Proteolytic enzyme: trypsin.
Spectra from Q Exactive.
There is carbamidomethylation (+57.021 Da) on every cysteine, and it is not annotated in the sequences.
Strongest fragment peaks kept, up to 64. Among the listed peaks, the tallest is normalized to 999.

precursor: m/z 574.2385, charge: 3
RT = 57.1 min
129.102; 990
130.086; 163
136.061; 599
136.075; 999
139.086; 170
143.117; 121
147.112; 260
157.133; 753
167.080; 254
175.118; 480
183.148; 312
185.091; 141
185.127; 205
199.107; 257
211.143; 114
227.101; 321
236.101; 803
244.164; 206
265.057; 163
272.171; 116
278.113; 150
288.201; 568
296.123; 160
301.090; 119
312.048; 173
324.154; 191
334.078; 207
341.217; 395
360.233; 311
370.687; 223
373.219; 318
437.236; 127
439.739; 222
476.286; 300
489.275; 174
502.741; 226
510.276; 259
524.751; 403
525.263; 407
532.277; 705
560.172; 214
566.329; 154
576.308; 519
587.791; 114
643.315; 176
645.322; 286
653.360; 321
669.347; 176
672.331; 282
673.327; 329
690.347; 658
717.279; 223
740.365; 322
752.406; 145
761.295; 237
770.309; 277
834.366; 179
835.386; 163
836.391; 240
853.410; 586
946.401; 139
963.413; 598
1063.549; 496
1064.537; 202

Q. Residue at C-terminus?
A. It is arginine (R).

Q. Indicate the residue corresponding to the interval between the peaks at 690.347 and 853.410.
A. The distance between the peaks is 163.063, which fits the residue mass of tyrosine (Y), 163.063.

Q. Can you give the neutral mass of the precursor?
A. It is 1719.694 Da, since (m/z − 1.00728) × 3 gives that value.

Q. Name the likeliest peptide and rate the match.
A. S[Phospho]PS[Phospho]PEPIYNSEGKR
Certainty: 99%

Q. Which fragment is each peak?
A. 136.08 [imm Y]; 532.28 [y9²⁺]; 690.35 [y6]; 853.41 [y7]; 576.31 [y5]; 1063.55 [y9]; 175.12 [y1]; 673.33 [y6-NH3]; 360.23 [y3]; 645.32 [y11²⁺]; 770.31 [b7-H3PO4]; 167.08 [b2-H3PO4]; 836.39 [y7-NH3]; 560.17 [b5-H3PO4]; 334.08 [b3-H3PO4]; 324.15 [internal PEP]; 489.28 [y4]; 265.06 [b2]; 437.24 [internal PEPI]; 587.79 [y10-H2O²⁺]

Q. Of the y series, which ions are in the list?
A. y1, y3, y4, y5, y6, y7, y9 and y11.

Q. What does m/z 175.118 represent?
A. The ion observed at m/z 175.118 is y1. It represents the last residue (R), charge 1+.

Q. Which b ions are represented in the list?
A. b2.

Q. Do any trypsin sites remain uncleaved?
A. Cleavage did not occur after K13; the total is 1.